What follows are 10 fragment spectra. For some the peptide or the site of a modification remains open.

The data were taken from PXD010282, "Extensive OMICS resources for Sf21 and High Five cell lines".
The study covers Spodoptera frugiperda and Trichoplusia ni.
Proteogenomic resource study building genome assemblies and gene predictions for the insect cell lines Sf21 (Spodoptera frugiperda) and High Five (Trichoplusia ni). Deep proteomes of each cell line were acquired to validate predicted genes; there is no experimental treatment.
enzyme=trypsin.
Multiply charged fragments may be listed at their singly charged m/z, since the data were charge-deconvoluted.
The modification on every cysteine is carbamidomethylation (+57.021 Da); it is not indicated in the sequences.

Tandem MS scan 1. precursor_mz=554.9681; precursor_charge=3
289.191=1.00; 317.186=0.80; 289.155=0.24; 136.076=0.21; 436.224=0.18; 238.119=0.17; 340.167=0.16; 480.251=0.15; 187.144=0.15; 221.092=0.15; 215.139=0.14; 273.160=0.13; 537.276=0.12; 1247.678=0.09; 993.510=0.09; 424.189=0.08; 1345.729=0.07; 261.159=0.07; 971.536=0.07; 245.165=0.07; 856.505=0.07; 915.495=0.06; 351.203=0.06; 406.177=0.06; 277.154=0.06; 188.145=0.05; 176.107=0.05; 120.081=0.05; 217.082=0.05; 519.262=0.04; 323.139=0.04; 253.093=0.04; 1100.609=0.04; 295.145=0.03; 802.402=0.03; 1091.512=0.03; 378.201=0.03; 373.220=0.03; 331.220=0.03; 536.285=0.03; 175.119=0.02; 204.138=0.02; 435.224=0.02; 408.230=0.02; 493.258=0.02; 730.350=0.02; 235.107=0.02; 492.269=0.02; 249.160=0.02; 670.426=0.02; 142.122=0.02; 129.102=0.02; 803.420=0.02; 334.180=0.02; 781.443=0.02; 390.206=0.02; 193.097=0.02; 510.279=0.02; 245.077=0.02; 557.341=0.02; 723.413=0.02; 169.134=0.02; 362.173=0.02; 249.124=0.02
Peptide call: TDVVFGKLEEQQIR selected as M+1 [moderate, 70%]
Peak identities: 120.081 = imm(F), 175.119 = y1, 217.082 = b2, 723.413 = y12++, 802.402 = y6, 915.495 = y7, 971.536 = b9-H2O, 1100.609 = y9, 1247.678 = y10

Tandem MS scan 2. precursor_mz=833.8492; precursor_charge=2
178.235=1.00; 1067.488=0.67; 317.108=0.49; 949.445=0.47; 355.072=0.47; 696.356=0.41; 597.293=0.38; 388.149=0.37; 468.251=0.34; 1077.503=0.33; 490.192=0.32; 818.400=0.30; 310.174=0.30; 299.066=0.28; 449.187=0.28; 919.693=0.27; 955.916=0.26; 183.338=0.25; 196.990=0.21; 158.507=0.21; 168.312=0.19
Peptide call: SDNAFCQM(+15.99)VESAYK selected as M+1 [strong, 90%]
Formula: C69H104N18O26S2 | Bonds covered: 6 of 13 | From protein: Nuclear valosin-containing protein-like (LOC113495566, A0A7E5VP84) | Species: Trichoplusia ni | Residues whose order the peaks leave open: S1-N3, F5-M8, S11-A12, Y13-K14
Peak identities: 310.174 = y2, 317.108 = b3, 388.149 = b4, 468.251 = y4, 597.293 = y5, 696.356 = y6, 1067.488 = y9-CH4SO

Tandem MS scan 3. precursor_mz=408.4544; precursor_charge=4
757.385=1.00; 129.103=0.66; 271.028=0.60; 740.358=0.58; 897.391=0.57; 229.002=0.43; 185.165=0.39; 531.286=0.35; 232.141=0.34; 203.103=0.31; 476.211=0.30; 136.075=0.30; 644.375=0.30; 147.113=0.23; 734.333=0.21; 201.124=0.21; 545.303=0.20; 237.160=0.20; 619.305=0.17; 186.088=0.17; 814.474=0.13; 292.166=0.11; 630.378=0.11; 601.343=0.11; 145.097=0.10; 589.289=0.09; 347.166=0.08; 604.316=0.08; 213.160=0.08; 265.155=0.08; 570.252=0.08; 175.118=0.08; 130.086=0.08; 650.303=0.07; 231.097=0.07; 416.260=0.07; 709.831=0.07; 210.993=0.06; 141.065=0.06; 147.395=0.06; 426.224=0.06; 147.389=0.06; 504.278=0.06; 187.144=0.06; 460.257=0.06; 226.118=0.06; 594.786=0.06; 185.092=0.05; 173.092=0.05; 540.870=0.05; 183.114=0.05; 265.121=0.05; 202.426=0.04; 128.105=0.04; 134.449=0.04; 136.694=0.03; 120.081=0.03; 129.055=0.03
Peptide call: IVTEYKYDN(+0.98)DNKK [strong, 95%] or IVTEYKYDNDN(+0.98)KK [very weak, 5%]
The fragments leave the site open.
Formula: C72H111N17O26 | Precursor mass error: -0.1 ppm | Bonds covered: 7 of 12 | Residues whose order the peaks leave open: I1-V2, T3-E4, Y5-K6, D10-K12
Peak identities (top candidate): 129.103 = y1-H2O, 130.086 = y1-NH3, 136.075 = imm(Y), 147.113 = y1, 185.165 = a2, 213.160 = b2, 504.278 = y4, 570.252 = int YKYD, 594.786 = y9++, 619.305 = y5, 709.831 = y11++, 734.333 = y6, 897.391 = y7

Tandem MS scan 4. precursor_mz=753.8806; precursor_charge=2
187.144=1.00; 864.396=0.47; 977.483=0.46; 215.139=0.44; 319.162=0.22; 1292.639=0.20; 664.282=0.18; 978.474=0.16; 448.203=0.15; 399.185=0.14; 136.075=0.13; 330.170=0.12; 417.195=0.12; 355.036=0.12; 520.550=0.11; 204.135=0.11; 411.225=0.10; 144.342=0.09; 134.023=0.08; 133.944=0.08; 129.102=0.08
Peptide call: TLDSLLSITDEN(+0.98)GK [very strong, 99%]
Formula: C63H107N15O27 | Precursor mass error: +0.4 ppm | Bonds covered: 9 of 13 | From protein: DNA repair protein RAD50 (LOC113498435, A0A7E5W0S4) | Species: Trichoplusia ni | Residues whose order the peaks leave open: T1-L2, S7-I8, T9-D10, G13-K14
Peak identities: 129.102 = y1-H2O, 187.144 = a2, 204.135 = y2, 215.139 = b2, 319.162 = y3, 330.170 = b3, 399.185 = b4-H2O, 417.195 = b4, 448.203 = y4, 664.282 = y6, 864.396 = y8, 977.483 = y9, 1292.639 = y12

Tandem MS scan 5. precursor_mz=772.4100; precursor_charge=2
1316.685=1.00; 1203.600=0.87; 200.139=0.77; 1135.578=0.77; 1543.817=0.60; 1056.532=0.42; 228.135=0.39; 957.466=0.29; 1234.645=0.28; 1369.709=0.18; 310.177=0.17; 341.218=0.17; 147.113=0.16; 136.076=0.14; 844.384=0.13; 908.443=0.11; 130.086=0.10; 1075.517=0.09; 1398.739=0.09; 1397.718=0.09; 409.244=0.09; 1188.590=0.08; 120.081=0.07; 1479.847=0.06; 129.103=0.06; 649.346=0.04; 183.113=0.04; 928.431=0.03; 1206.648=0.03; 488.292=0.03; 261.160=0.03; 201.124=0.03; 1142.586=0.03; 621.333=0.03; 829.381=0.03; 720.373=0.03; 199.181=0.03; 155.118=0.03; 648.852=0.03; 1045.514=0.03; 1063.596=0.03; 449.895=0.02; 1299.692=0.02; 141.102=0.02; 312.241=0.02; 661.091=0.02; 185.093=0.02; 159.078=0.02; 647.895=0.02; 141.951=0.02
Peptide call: NILFVINSPDVYK and a sodium ion in place of a proton (+21.982 Da), position not fixed by the fragments [strong, 90%]
Peak identities: 120.081 = imm(F), 129.103 = y1-H2O, 130.086 = y1-NH3, 136.076 = imm(Y), 147.113 = y1, 185.093 = int SP, 200.139 = a2, 228.135 = b2, 261.160 = int LF, 310.177 = y2, 341.218 = b3, 409.244 = y3, 488.292 = b4, 844.384 = y7, 957.466 = y8, 1056.532 = y9, 1135.578 = b10, 1203.600 = y10, 1206.648 = a11, 1234.645 = b11, 1316.685 = y11, 1369.709 = a12, 1397.718 = b12, 1543.817 = prec

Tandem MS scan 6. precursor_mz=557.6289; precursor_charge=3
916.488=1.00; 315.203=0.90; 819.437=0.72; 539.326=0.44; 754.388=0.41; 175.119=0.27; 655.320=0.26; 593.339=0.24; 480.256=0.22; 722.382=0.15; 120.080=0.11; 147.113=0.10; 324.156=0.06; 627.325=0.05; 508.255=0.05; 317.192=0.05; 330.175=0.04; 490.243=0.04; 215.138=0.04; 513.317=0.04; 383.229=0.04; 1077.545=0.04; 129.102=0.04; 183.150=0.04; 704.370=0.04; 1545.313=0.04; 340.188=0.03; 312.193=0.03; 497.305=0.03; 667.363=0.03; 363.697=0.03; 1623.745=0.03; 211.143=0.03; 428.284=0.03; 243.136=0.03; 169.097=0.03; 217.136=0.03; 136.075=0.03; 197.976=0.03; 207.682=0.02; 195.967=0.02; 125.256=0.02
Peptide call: SPVSHFVPPELYAAR selected as M+1 [very strong, 99%]
Formula: C78H116N20O21 | Bonds covered: 9 of 14 | From protein: Zinc finger protein 37-like isoform X1 (LOC113508895, A0A7E5X561) | Species: Trichoplusia ni | Residues whose order the peaks leave open: S1-H5
Peak identities: 120.080 = imm(F), 136.075 = imm(Y), 175.119 = y1, 215.138 = int EL-CO, 243.136 = int EL, 317.192 = y3, 324.156 = int PPE, 340.188 = int PEL, 480.256 = y4, 490.243 = b5-H2O, 508.255 = b5, 593.339 = y5, 627.325 = a6, 655.320 = b6, 704.370 = y6-H2O, 722.382 = y6, 754.388 = b7, 819.437 = y7, 916.488 = y8, 1077.545 = b10

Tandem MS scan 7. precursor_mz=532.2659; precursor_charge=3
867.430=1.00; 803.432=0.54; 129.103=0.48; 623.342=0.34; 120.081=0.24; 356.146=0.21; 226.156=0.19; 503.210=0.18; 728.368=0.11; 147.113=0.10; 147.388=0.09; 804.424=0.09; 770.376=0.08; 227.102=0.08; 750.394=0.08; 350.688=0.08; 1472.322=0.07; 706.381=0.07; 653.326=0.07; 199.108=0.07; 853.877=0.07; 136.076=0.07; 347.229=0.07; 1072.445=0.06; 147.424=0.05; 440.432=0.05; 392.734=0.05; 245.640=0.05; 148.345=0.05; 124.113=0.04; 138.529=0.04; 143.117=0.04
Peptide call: PKPEEFPM(+15.99)FESLK [very strong, 98%]
Formula: C74H111N15O22S | Precursor mass error: +0.6 ppm | Bonds covered: 6 of 12 | From protein: Phosphoglycerate mutase (LOC113503204, A0A7E5WJC3) | Species: Trichoplusia ni | Residues whose order the peaks leave open: P1-K2, P3-F6, F9-E10, S11-L12
Peak identities: 120.081 = imm(F), 129.103 = y1-H2O, 147.113 = y1, 199.108 = int PE-CO, 226.156 = b2, 227.102 = int PE, 347.229 = y3, 356.146 = int PEE, 623.342 = y5, 706.381 = y6-CH4SO, 728.368 = b6, 770.376 = y6, 803.432 = y7-CH4SO, 867.430 = y7

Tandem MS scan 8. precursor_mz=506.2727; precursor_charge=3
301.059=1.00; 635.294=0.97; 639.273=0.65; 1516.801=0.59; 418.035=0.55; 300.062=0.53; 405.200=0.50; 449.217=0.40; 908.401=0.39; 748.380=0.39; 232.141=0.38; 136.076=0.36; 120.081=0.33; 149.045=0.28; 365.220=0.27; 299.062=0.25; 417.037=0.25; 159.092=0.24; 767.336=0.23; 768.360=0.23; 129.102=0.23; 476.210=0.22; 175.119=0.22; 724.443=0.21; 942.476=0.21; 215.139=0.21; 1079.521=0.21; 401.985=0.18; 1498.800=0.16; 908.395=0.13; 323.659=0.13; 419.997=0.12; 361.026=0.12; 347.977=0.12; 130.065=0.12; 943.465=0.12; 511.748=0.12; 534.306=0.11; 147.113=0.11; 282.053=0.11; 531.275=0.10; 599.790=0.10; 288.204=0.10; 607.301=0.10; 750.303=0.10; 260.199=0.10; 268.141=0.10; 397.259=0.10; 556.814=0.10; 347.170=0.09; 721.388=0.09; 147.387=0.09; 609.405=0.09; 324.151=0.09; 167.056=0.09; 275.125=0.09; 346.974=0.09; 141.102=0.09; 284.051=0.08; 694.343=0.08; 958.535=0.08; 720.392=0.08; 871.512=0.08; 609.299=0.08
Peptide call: no reliable match

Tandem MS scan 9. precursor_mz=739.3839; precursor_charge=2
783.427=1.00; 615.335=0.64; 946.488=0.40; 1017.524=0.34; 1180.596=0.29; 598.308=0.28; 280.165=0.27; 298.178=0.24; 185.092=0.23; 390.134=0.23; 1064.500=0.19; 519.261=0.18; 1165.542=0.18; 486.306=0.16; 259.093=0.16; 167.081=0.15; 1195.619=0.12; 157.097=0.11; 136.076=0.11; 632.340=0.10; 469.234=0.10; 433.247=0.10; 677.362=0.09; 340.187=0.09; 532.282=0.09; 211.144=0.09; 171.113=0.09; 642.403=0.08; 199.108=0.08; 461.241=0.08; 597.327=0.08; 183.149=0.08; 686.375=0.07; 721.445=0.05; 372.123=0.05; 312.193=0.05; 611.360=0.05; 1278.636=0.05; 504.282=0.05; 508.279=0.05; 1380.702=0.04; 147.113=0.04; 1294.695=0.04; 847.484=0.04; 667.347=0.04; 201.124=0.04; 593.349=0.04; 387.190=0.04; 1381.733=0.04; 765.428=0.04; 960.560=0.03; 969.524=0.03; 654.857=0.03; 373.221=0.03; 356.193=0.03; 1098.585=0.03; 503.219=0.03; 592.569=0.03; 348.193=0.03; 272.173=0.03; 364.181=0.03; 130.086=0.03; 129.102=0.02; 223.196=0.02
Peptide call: PSLYAYPAPLEEK [very strong, 99%]
Formula: C70H104N14O21 | Precursor mass error: +2.2 ppm | Bonds covered: 9 of 12 | From protein: 26S proteasome non-ATPase regulatory subunit 1 (LOC118267453, A0A2H1W0Q6) | Species: Spodoptera frugiperda | Residues whose order the peaks leave open: P9-E12
Peak identities: 129.102 = y1-H2O, 130.086 = y1-NH3, 136.076 = imm(Y), 147.113 = y1, 157.097 = a2, 167.081 = b2-H2O, 183.149 = int PL-CO, 185.092 = b2, 201.124 = int SL, 211.144 = int PL, 259.093 = int EE, 280.165 = b3-H2O, 298.178 = b3, 340.187 = int PLE, 348.193 = int LYA, 387.190 = y3-H2O, 433.247 = a4, 461.241 = b4, 469.234 = int PLEE, 504.282 = a5, 508.279 = int PAPLE, 532.282 = b5, 597.327 = y5-H2O, 598.308 = y5-NH3, 615.335 = y5, 686.375 = y6, 765.428 = y7-H2O, 783.427 = y7, 946.488 = y8, 1017.524 = y9, 1180.596 = y10, 1380.702 = y12

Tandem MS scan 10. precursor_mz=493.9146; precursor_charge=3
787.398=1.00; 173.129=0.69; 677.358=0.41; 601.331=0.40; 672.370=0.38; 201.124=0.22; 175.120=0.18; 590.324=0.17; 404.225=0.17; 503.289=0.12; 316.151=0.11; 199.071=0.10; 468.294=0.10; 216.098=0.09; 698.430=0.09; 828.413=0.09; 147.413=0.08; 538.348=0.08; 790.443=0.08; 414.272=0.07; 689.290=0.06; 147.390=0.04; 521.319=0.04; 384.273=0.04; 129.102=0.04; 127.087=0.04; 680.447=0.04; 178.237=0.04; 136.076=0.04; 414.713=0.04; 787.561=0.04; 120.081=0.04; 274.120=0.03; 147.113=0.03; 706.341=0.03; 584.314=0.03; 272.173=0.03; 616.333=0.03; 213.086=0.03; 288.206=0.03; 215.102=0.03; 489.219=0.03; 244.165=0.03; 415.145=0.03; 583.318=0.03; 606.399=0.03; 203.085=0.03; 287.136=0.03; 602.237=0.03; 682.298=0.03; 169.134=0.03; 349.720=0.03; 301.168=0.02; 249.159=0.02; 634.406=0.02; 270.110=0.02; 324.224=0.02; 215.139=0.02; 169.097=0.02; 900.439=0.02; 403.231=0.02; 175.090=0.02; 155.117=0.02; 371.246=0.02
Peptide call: SQAMAAELSSVTQR selected as M+1 [very strong, 99%]
Formula: C59H103N19O23S | Bonds covered: 9 of 13 | From protein: Intersectin-1-like isoform X1 (LOC113491637, A0A7E5V896) | Species: Trichoplusia ni | Residues whose order the peaks leave open: S1-Q2, M4-A5, A6-E7, T12-Q13
Peak identities: 175.120 = y1, 199.071 = b2-NH3, 216.098 = b2, 270.110 = b3-NH3, 274.120 = int AMA, 287.136 = b3, 404.225 = y3, 489.219 = b5, 503.289 = y4, 590.324 = y5, 677.358 = y6, 689.290 = b7, 790.443 = y7